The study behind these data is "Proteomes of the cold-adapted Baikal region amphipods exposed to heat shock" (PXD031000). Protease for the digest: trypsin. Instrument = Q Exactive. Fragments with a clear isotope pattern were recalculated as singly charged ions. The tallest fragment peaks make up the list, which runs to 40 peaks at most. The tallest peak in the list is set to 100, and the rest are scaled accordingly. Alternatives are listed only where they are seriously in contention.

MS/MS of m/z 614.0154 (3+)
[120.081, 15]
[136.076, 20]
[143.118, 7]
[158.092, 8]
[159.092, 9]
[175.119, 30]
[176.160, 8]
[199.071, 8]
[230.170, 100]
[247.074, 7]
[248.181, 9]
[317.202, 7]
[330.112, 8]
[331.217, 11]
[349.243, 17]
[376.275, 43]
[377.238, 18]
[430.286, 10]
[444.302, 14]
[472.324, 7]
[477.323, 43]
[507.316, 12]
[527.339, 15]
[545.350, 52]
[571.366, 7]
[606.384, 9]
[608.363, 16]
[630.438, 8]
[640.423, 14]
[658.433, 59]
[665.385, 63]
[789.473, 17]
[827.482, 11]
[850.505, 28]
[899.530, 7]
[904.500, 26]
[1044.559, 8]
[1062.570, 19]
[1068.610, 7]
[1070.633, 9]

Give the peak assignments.
m/z 376.275: y1
m/z 477.323: y2
m/z 608.363: y3
m/z 665.385: y4
m/z 331.217: b1
m/z 444.302: b2
m/z 545.350: b3
m/z 658.433: b4
m/z 789.473: b5
m/z 904.500: b6
m/z 1062.570: b8
m/z 527.339: b3-H2O
m/z 640.423: b4-H2O
m/z 1044.559: b8-H2O
m/z 630.438: a4
m/z 247.074: MD internal
m/z 230.170: cleaved tag

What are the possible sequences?
[TMT6plex]-TLTIMDTGIGMTK[TMT6plex] [very high, 99%]